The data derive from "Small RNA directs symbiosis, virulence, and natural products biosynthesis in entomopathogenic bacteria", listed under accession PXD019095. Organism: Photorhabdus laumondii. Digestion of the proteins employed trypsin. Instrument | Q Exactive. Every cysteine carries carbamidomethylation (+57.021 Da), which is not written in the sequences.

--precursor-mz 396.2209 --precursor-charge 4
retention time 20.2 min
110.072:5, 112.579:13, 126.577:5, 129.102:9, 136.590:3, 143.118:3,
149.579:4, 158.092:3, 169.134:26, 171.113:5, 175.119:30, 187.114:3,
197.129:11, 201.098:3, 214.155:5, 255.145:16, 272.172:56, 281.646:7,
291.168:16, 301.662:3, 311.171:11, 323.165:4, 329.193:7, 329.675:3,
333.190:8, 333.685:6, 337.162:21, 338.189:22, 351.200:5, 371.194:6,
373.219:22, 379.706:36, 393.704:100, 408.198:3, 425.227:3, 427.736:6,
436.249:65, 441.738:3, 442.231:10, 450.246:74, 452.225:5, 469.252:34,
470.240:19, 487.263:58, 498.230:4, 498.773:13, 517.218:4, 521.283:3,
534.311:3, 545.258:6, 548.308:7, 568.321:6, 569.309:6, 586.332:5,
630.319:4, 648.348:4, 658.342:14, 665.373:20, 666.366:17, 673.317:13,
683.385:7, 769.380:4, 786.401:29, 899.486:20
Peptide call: LGVNHHQIPVNTPR, probability 99%
PTMs: none | Elemental formula: C69H112N24O19 | Calculated monoisotopic mass: 1580.8536 Da | Precursor mass error: +0.6 ppm | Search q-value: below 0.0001 | Protein: Catalase (GPY51_13850, A0A6L9JQA5) | Residues: 345-358 | Residues whose order the peaks leave open: L1-G2, V3-H5
Ions assigned: [(175.119, "y1"), (272.172, "y2"), (136.590, "y2++"), (373.219, "y3"), (187.114, "y3++"), (487.263, "y4"), (586.332, "y5"), (683.385, "y6"), (171.113, "b2"), (521.283, "b5"), (658.342, "b6"), (329.675, "b6++"), (786.401, "b7"), (393.704, "b7++"), (899.486, "b8"), (450.246, "b8++"), (498.773, "b9++"), (548.308, "b10++"), (158.092, "y1-NH3"), (255.145, "y2-NH3"), (469.252, "y4-H2O"), (470.240, "y4-NH3"), (568.321, "y5-H2O"), (569.309, "y5-NH3"), (665.373, "y6-H2O"), (333.190, "y6-H2O++"), (333.685, "y6-NH3++"), (769.380, "b7-NH3"), (441.738, "b8-NH3++"), (143.118, "a2"), (169.134, "internal PV-CO"), (197.129, "internal PV"), (311.171, "internal PVN"), (408.198, "internal GVNH"), (110.072, "H immonium"), (666.366, "y6-H2O isotope")]